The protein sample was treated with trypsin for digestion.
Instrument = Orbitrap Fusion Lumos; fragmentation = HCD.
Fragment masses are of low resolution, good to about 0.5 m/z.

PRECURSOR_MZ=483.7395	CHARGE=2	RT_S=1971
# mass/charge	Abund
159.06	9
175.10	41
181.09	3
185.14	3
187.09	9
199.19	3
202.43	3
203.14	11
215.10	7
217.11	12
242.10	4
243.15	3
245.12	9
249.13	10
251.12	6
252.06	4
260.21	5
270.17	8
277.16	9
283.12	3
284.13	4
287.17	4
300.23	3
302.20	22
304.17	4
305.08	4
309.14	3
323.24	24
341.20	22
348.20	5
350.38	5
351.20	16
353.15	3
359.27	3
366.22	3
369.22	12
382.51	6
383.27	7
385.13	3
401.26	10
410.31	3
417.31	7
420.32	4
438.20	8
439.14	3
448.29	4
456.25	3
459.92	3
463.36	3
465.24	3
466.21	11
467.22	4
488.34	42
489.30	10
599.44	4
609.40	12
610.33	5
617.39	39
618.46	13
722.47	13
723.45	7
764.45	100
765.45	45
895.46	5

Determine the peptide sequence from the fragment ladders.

Neutral mass 965.464 Da (precursor m/z 483.7395, 2+).

Reading the y ions from the C-terminus, with water plus a proton (19.018) as the start:
y2 304.17: +285.15 = a mass that would fit E + R, or V + W
y3 417.31: +113.14 = L/I
y4 488.34: +71.03 = A
y5 617.39: +129.05 = E
y6 764.45: +147.06 = F
y7 895.46: +131.01 = M
Last y ion to whole peptide (MH+): 71.01 = A

Result: AMFEAL[gap 285.15], incomplete where a mass is shown. L stands for leucine or isoleucine, which have the same mass.

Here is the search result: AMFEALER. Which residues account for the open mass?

Gap 285.15 -> ER (285.144)
Calculated mass 965.464 Da; observed 965.464 Da.

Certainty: 99%
Peaks accounted for:
175.10 a2+ or y1+
185.14 b2-H2O+
203.14 b2+
287.17 y2-NH3+
304.17 y2+
417.31 y3+
448.29 y7++
488.34 y4+
489.30 y4+ isotope
599.44 y5-H2O+
617.39 y5+
618.46 y5+ isotope
764.45 y6+
765.45 y6+ isotope
895.46 y7+